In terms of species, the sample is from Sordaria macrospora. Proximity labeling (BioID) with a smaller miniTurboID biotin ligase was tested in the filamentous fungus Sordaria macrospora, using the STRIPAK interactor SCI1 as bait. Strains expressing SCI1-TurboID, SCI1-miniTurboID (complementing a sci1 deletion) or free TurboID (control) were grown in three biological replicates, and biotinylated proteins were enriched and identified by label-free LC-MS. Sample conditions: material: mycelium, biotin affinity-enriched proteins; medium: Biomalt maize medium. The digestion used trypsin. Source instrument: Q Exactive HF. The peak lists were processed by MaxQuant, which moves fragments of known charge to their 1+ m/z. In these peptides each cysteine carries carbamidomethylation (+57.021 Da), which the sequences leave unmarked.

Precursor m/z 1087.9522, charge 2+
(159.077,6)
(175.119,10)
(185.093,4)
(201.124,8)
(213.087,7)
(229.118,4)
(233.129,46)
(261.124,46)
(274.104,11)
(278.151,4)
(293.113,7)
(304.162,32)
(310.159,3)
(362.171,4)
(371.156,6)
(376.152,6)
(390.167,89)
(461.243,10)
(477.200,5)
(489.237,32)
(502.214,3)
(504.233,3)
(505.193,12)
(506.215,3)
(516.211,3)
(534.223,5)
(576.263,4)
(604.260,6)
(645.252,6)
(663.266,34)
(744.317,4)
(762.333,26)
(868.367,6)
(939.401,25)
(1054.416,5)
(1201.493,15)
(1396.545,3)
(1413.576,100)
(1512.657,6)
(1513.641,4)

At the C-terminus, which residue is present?
Arginine (R)

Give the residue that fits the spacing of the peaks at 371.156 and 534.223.
The spacing of 163.067 matches tyrosine (Y), whose residue mass is 163.063.

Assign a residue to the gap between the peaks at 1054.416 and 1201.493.
The step is 147.077; phenylalanine (F) has residue mass 147.068 and matches it.

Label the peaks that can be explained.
{"1413.576": "y12", "390.167": "internal PYE", "261.124": "internal PY", "233.129": "internal PY-CO", "663.266": "b6", "304.162": "y2", "489.237": "internal PYEV", "762.333": "b7", "939.401": "y8", "1201.493": "y10", "505.193": "internal DPYE", "274.104": "b3", "175.119": "y1", "201.124": "internal EV-CO", "293.113": "internal YE", "213.087": "internal DP", "868.367": "y7", "371.156": "b4", "1512.657": "y13", "645.252": "b6-H2O", "159.077": "b2", "376.152": "internal DPY", "534.223": "b5", "1054.416": "y9", "229.118": "internal EV", "744.317": "b7-H2O", "185.093": "internal DP-CO", "516.211": "b5-H2O", "1396.545": "y12-NH3"}

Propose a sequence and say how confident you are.
SADPYEVPDFDAGFMNDER (99%)

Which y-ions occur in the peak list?
y1, y2, y7, y8, y9, y10, y12 and y13.

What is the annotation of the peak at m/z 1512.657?
The signal at m/z 1512.657 is annotated y13: the last 13 residues (VPDFDAGFMNDER), charge 1+.

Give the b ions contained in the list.
b2, b3, b4, b5, b6 and b7.

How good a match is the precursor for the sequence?
The calculated value is m/z 1087.9522, and the resulting error is 0.0 ppm.